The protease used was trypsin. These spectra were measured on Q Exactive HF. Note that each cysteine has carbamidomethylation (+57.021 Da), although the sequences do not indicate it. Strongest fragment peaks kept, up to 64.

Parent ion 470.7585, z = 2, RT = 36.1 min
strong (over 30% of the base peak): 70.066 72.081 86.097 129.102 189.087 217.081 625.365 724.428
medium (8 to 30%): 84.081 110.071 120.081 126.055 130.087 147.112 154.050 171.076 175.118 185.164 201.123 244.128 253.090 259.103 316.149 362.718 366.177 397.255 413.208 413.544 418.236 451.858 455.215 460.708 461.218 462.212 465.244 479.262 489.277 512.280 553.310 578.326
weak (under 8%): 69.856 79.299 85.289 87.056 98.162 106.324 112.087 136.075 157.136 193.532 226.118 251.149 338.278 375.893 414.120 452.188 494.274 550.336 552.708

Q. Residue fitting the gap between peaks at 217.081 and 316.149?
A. A gap of 99.068 fits valine (V), residue mass 99.068.

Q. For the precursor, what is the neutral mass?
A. It is 939.502 Da, since (m/z − 1.00728) × 2 gives that value.

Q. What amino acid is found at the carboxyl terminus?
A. Lysine, written K.

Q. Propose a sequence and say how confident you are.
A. SEVLDHIK
Est. probability: 0.99
Next best: none close

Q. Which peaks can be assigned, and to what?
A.
| m/z | ion |
|---|---|
| 72.081 | immonium V |
| 84.081 | immonium K-NH3 |
| 86.097 | immonium L/I |
| 110.071 | immonium H |
| 129.102 | y(1)-H2O |
| 130.087 | y(1)-NH3 |
| 147.112 | y(1) |
| 189.087 | a(2) |
| 217.081 | b(2) |
| 251.149 | HI internal |
| 253.090 | DH internal |
| 316.149 | b(3) |
| 362.718 | y(6) 2+ |
| 366.177 | LDH internal |
| 397.255 | y(3) |
| 418.236 | y(7)-H2O 2+ |
| 465.244 | VLDH internal |
| 479.262 | LDHI internal |
| 494.274 | y(4)-H2O |
| 512.280 | y(4) |
| 625.365 | y(5) |
| 724.428 | y(6) |